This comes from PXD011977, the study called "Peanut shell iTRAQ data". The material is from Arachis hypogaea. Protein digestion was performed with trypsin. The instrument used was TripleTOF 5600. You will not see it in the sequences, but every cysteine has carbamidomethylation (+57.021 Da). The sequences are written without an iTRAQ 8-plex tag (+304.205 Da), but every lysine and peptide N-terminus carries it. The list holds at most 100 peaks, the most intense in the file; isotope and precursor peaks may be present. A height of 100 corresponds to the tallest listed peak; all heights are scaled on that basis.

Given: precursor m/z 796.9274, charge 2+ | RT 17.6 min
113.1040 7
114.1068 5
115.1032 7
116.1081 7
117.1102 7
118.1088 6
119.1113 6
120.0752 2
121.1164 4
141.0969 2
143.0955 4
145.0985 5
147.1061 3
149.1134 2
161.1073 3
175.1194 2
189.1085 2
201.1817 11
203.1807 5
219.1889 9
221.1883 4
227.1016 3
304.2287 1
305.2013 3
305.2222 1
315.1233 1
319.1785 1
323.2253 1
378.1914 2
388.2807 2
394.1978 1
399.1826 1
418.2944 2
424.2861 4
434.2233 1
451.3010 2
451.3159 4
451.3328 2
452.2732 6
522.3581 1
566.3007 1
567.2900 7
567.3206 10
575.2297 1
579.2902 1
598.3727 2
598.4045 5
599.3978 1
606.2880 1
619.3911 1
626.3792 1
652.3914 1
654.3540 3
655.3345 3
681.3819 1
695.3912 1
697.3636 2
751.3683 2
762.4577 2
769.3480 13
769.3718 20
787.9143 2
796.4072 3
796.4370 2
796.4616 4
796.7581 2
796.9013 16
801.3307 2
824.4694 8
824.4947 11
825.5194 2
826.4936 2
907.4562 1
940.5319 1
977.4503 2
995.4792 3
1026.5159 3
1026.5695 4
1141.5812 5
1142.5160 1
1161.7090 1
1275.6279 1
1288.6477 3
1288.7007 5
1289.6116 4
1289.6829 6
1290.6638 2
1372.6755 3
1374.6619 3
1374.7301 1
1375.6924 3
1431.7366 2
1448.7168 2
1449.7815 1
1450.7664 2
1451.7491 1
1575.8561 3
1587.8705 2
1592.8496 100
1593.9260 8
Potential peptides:
  FDSDPEFK: moderate, 75%
Neutral mass: 1591.840 Da
Identified fragments: tag reporter 113.10; tag reporter 114.11; tag reporter 115.10; tag reporter 116.11; tag reporter 117.11; tag reporter 118.11; tag reporter 119.11; tag reporter 121.12; a1 424.29; y1 451.32; b1 452.27; y2 598.37; b4-H2O 751.37; b4 769.37; parent-H2O(2+) 787.91; y4 824.47; b6-H2O 977.45; b6 995.48; y6 1026.52; y7 1141.58; b7 1142.52